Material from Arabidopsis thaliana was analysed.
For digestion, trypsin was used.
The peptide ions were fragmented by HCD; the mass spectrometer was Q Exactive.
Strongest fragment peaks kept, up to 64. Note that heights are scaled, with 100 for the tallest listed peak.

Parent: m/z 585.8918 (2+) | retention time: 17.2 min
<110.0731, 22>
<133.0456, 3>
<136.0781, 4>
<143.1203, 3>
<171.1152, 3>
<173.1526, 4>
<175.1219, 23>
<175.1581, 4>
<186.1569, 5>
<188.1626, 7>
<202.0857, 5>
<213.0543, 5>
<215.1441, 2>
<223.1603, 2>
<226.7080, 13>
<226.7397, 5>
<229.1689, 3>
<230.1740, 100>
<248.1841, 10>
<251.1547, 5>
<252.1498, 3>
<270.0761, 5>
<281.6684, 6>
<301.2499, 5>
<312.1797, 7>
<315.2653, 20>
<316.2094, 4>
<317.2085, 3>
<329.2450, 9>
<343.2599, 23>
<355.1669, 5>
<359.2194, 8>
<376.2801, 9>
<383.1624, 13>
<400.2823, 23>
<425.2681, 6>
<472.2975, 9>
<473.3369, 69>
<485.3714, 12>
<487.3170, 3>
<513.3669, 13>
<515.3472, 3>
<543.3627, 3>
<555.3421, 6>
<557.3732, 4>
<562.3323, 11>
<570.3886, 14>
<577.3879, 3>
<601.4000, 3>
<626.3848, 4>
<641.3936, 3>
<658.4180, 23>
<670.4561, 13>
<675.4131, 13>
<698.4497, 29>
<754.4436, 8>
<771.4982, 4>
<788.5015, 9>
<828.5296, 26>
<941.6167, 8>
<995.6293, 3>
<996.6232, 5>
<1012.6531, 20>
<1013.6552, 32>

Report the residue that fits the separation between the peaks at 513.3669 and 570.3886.
gap=57.0217; residue=glycine (G); residue mass=57.0215

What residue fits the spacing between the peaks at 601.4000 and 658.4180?
Peak-to-peak difference 57.0180; matches glycine (G), residue mass 57.0215.

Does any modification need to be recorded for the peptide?
Yes - a TMT 6/10/11-plex tag on the N-terminus and a TMT 6/10/11-plex tag on K7.

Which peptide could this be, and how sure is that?
[TMT6plex]-IGIGQPK[TMT6plex]
Probability correct: 99%

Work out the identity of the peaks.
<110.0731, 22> [?]
<133.0456, 3> [?]
<136.0781, 4> [?]
<143.1203, 3> [?]
<171.1152, 3> [?]
<173.1526, 4> [?]
<175.1219, 23> [?]
<175.1581, 4> [?]
<186.1569, 5> [?]
<188.1626, 7> [?]
<202.0857, 5> [?]
<213.0543, 5> [?]
<215.1441, 2> [?]
<223.1603, 2> [?]
<226.7080, 13> [?]
<226.7397, 5> [?]
<229.1689, 3> [?]
<230.1740, 100> [whole tag]
<248.1841, 10> [?]
<251.1547, 5> [?]
<252.1498, 3> [?]
<270.0761, 5> [?]
<281.6684, 6> [?]
<301.2499, 5> [?]
<312.1797, 7> [?]
<315.2653, 20> [a1]
<316.2094, 4> [?]
<317.2085, 3> [?]
<329.2450, 9> [?]
<343.2599, 23> [b1]
<355.1669, 5> [?]
<359.2194, 8> [?]
<376.2801, 9> [y1]
<383.1624, 13> [?]
<400.2823, 23> [b2]
<425.2681, 6> [?]
<472.2975, 9> [?]
<473.3369, 69> [y2]
<485.3714, 12> [a3]
<487.3170, 3> [?]
<513.3669, 13> [b3]
<515.3472, 3> [?]
<543.3627, 3> [?]
<555.3421, 6> [?]
<557.3732, 4> [?]
<562.3323, 11> [?]
<570.3886, 14> [b4]
<577.3879, 3> [precursor-NH3 2+]
<601.4000, 3> [y3]
<626.3848, 4> [?]
<641.3936, 3> [y4-NH3]
<658.4180, 23> [y4]
<670.4561, 13> [a5]
<675.4131, 13> [?]
<698.4497, 29> [b5]
<754.4436, 8> [?]
<771.4982, 4> [y5]
<788.5015, 9> [?]
<828.5296, 26> [y6]
<941.6167, 8> [?]
<995.6293, 3> [?]
<996.6232, 5> [?]
<1012.6531, 20> [?]
<1013.6552, 32> [?]

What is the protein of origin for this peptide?
T-complex protein 1 subunit beta (CCT2, Q940P8), residues 219 to 225.

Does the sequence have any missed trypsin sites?
None present.

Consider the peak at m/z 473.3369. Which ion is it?
The peak at m/z 473.3369 comes from y2, that is, the last 2 residues (PK), charge 1+.